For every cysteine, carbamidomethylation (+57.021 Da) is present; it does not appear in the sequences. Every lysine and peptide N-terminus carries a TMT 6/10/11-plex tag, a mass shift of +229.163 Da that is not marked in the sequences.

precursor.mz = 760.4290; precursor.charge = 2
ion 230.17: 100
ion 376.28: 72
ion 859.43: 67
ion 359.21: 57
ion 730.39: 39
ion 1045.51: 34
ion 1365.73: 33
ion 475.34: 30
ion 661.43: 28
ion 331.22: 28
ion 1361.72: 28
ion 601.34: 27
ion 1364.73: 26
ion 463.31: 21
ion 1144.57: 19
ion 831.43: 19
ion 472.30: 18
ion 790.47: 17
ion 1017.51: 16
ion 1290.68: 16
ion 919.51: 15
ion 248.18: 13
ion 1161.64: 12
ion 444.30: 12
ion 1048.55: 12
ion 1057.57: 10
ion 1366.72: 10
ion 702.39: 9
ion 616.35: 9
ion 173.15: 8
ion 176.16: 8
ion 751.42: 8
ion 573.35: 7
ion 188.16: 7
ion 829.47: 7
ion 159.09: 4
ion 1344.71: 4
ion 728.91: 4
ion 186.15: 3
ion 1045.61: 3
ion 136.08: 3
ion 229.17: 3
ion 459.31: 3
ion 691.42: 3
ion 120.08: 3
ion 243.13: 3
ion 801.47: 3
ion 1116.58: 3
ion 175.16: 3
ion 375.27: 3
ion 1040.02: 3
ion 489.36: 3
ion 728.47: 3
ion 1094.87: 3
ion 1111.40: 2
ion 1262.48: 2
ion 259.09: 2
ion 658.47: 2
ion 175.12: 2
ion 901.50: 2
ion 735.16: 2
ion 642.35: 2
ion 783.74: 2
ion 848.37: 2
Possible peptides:
1) ELEEEWVK, probability 0.90
Elemental formula: C64[13C]8H112N12[15N]2O21
Calculated monoisotopic mass: 1518.8336 Da
Error: +6.5 ppm
Share of listed intensity explained: 72%
Protein match: Cytoskeleton-associated protein 5 (CKAP5, Q14008)
Protein positions: 213-220
Explained peaks: 376.28: y1, 475.34: y2, 661.43: y3, 790.47: y4, 919.51: y5, 1048.55: y6, 1161.64: y7, 359.21: b1, 472.30: b2, 601.34: b3, 730.39: b4, 859.43: b5, 1045.51: b6, 1144.57: b7, 901.50: y5-18, 331.22: a1, 444.30: a2, 573.35: a3, 702.39: a4, 831.43: a5, 1017.51: a6, 1116.58: a7, 751.42: p-18^2+, 243.13: LE internal, 259.09: EE internal, 159.09: imm(W), 230.17: cleaved tag

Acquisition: The sample comes from Homo sapiens. Sample details: material: lung tissue; clinical group: never-smoker lung adenocarcinoma without EGFR or ALK alteration; extract: tryptic peptides, high-pH reversed-phase fraction, global proteome; fraction: 12. The enzyme used for digestion was trypsin. Peptides were fragmented with HCD and the spectra were recorded on Q Exactive.